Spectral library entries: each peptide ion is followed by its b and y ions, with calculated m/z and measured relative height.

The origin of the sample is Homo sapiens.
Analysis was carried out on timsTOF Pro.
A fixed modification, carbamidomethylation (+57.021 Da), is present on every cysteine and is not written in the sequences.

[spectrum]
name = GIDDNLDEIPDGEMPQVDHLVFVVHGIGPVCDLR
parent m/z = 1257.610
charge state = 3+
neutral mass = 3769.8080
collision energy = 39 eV
| mass/charge | Height | Ion |
| ----- | ----- | ----- |
| 515.210 | 303 | b5 |
| 872.363 | 132 | b8 |
| 985.447 | 303 | b9 |
| 986.509 | 290 | y9 |
| 1129.099 | 1000 | y20++ |
| 1194.619 | 303 | y21++ |
| 1287.651 | 145 | y23++ |
| 1393.691 | 342 | y25++ |

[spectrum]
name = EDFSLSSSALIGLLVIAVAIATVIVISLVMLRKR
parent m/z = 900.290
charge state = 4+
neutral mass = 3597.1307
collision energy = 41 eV
| mass/charge | Height | Ion |
| ----- | ----- | ----- |
| 245.077 | 452 | b2 |
| 392.145 | 597 | b3 |
| 479.177 | 387 | b4 |
| 664.434 | 484 | y11++ |
| 679.293 | 742 | b6 |
| 800.011 | 355 | y14++ |
| 856.553 | 823 | y15++ |
| 892.071 | 548 | y16++ |
| 941.605 | 452 | y17++ |
| 977.124 | 258 | y18++ |
| 1033.666 | 371 | y19++ |
| 1083.200 | 1000 | y20++ |

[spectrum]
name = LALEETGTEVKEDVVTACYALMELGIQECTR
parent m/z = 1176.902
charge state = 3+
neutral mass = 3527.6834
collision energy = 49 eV
| mass/charge | Height | Ion |
| ----- | ----- | ----- |
| 298.213 | 463 | b3 |
| 556.298 | 207 | b5 |
| 565.240 | 339 | y4 |
| 650.835 | 388 | b12++ |
| 693.298 | 165 | y5 |
| 708.349 | 388 | b13++ |
| 757.883 | 322 | b14++ |
| 806.383 | 421 | y6 |
| 863.404 | 1000 | y7 |
| 944.457 | 99 | b9 |
| 1043.526 | 347 | b10 |
| 1090.525 | 190 | b20++ |
| 1105.531 | 182 | y9 |
| 1147.067 | 322 | b21++ |
| 1212.587 | 182 | b22++ |
| 1243.590 | 273 | y21++ |
| 1277.109 | 355 | b23++ |
| 1420.692 | 314 | y12 |

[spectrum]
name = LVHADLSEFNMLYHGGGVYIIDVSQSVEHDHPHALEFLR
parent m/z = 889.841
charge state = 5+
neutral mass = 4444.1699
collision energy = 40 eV
| mass/charge | Height | Ion |
| ----- | ----- | ----- |
| 288.203 | 258 | y2 |
| 350.219 | 464 | b3 |
| 421.256 | 201 | b4 |
| 435.271 | 237 | y3 |
| 491.777 | 356 | y8++ |
| 536.283 | 500 | b5 |
| 560.307 | 237 | y9++ |
| 563.780 | 247 | b10++ |
| 564.314 | 227 | y4 |
| 617.820 | 113 | y10++ |
| 629.300 | 268 | b11++ |
| 649.367 | 294 | b6 |
| 686.349 | 242 | y11++ |
| 748.435 | 155 | y6 |
| 750.871 | 1000 | y12++ |
| 800.405 | 361 | y13++ |
| 843.921 | 423 | y14++ |
| 865.441 | 273 | b8 |
| 885.494 | 186 | y7 |
| 892.925 | 196 | b16++ |
| 907.950 | 227 | y15++ |
| 951.466 | 304 | y16++ |
| 970.970 | 500 | b18++ |
| 982.547 | 175 | y8 |
| 1001.000 | 222 | y17++ |
| 1052.501 | 191 | b19++ |
| 1058.514 | 217 | y18++ |
| 1109.043 | 366 | b20++ |
| 1115.056 | 381 | y19++ |
| 1119.606 | 129 | y9 |
| 1126.553 | 217 | b10 |
| 1165.586 | 258 | b21++ |
| 1257.593 | 113 | b11 |
| 1533.741 | 57 | b13 |